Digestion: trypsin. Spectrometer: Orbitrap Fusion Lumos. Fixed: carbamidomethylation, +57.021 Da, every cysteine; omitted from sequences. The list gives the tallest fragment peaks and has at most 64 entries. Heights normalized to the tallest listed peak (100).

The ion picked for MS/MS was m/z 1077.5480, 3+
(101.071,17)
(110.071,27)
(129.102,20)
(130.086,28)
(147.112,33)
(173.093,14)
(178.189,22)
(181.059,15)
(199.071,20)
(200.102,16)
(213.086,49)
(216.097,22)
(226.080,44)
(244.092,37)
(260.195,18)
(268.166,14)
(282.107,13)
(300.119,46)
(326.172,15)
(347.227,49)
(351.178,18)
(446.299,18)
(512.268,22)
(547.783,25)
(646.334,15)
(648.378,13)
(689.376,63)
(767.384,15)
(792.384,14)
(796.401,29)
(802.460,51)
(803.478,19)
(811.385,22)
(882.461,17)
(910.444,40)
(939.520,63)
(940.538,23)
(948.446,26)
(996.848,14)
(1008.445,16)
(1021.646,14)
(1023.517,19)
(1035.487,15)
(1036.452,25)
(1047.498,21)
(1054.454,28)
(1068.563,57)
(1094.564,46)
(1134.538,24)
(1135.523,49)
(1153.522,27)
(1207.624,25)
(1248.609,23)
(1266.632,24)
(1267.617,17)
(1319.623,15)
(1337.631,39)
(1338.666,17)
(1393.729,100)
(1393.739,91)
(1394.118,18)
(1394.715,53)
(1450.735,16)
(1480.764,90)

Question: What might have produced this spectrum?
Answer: ENPDSFLNHVLALTAQSPDIEHLNEVSLK, very strong

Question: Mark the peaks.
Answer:
147.11: y(1)
260.20: y(2)
347.23: y(3)
446.30: y(4)
689.38: y(6)
802.46: y(7)
939.52: y(8)
1068.56: y(9)
1393.73: y(12)
1480.76: y(13)
244.09: b(2)
1054.45: b(9)
1153.52: b(10)
1337.63: b(12)
1450.74: b(13)
129.10: y(1)-H2O
130.09: y(1)-NH3
796.40: y(14)-NH3 2+
226.08: b(2)-H2O
1036.45: b(9)-H2O
1135.52: b(10)-H2O
1248.61: b(11)-H2O
1319.62: b(12)-H2O
767.38: b(14)-H2O 2+
910.44: b(17)-H2O 2+
216.10: a(2)
173.09: int TA
200.10: int AQ
213.09: int PD
282.11: int PDS-H2O
300.12: int PDS
326.17: int PDI
351.18: int NHV
101.07: Imm-Q
110.07: Imm-H

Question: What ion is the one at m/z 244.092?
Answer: The signal at m/z 244.092 is annotated b(2): the first 2 residues (EN), charge 1+.